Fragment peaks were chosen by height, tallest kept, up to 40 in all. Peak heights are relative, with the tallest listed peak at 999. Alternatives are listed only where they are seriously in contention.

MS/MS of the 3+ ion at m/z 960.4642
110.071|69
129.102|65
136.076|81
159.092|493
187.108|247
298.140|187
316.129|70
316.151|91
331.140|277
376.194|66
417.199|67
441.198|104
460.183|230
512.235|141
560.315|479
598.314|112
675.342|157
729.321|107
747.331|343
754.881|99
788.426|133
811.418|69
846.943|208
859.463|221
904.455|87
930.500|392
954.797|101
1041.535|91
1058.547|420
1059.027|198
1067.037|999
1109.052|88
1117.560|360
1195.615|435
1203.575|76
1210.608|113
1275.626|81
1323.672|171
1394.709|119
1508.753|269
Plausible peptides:
1. SGWEK[Carboxymethyl]TPDLDAINAQHQAALDALNSR | 75%
Neutral mass: 2878.371 Da
Fragment matches: y3 376.194 | y5 560.315 | y6 675.342 | y7 788.426 | y8 859.463 | y9 930.500 | y11 1195.615 | y11++ 598.314 | y12 1323.672 | y13 1394.709 | y14 1508.753 | y14++ 754.881 | y15++ 811.418 | y16++ 846.943 | y17++ 904.455 | y20++ 1067.037 | y21++ 1117.560 | y22++ 1210.608 | b3 331.140 | b4 460.183 | b6 747.331 | y10-NH3 1041.535 | y21-NH3++ 1109.052 | b6-H2O 729.321 | precursor-NH3+++ 954.797 | int(EK[Carboxymethyl]-H2O) 298.140 | int(WE) 316.129 | int(EK[Carboxymethyl]) 316.151 | int(EK[Carboxymethyl]T) 417.199 | int(PDLD) 441.198 | int(PDLDA) 512.235 | immonium H 110.071 | immonium W 159.092

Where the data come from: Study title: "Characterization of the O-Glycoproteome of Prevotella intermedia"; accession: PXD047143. Biological source: Prevotella intermedia ATCC 25611 = DSM 20706. The sample: strain: ATCC 25611. Proteolytic enzyme: trypsin. Note that the instrument was Orbitrap Fusion Lumos.